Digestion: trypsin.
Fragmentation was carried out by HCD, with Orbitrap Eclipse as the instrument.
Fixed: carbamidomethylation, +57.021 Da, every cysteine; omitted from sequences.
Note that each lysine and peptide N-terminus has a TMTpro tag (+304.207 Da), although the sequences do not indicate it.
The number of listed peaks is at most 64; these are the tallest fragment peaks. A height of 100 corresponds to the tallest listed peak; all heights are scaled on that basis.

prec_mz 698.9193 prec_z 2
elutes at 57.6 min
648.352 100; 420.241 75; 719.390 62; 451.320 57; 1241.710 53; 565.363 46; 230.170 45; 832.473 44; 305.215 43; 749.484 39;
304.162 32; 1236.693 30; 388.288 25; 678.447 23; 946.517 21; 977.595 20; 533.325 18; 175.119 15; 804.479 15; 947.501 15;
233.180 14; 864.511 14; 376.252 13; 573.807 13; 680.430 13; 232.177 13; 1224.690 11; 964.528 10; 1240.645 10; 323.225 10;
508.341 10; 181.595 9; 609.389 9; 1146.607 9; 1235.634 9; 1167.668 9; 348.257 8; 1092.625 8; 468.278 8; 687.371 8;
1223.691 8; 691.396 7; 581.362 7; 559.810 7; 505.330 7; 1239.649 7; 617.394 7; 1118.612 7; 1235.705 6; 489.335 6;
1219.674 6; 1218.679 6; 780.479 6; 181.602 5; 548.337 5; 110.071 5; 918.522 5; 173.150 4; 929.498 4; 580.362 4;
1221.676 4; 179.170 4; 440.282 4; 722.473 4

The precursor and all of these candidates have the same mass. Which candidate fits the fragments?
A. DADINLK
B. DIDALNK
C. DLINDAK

DIDALNK, labeled B.

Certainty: 0.98
Ions assigned: [(305.215, "tag ion"), (420.241, "b1"), (451.320, "y1"), (505.330, "a2"), (533.325, "b2"), (548.337, "y2-NH3"), (565.363, "y2"), (648.352, "b3"), (678.447, "y3"), (691.396, "a4"), (719.390, "b4"), (749.484, "y4"), (804.479, "a5"), (832.473, "b5"), (864.511, "y5"), (918.522, "a6"), (929.498, "b6-NH3"), (946.517, "b6"), (977.595, "y6")]